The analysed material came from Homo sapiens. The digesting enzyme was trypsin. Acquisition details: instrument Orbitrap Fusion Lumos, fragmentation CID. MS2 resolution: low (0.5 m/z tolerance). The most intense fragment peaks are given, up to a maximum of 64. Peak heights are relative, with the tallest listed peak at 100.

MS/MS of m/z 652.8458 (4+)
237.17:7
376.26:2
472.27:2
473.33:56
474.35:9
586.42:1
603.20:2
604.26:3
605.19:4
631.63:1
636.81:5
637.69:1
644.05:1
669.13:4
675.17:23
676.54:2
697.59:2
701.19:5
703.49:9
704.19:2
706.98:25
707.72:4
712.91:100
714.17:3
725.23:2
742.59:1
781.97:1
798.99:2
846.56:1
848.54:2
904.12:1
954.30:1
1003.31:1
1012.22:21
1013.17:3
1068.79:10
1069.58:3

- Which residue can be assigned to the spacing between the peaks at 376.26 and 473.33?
  The match is proline (P): gap 97.07, residue mass 97.05.

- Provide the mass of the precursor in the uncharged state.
  2607.354 Da, calculated as (m/z − 1.00728) × 4.

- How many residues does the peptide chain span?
  It has 19 residues.

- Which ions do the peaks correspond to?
  - y1, 376.26
- y2, 473.33
- y2(2+), 237.17
- b8(2+), 604.26
- b14(3+), 603.20
- b15(3+), 636.81
- b16(2+), 1012.22
- b16(3+), 675.17
- b17(2+), 1068.79
- b17(3+), 712.91
- y2 iso1, 474.35

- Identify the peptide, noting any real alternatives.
  IK(tmt)QHLENDPGSNEDTDIPK(tmt) (0.99)

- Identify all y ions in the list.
  y1 and y2.

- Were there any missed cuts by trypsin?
  The chain stayed uncut after K2, which makes 1.

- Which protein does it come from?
  Thioredoxin-like protein 1 (TXNL1, O43396), residues 103 to 121.

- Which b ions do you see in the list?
  b8, b14, b15, b16 and b17.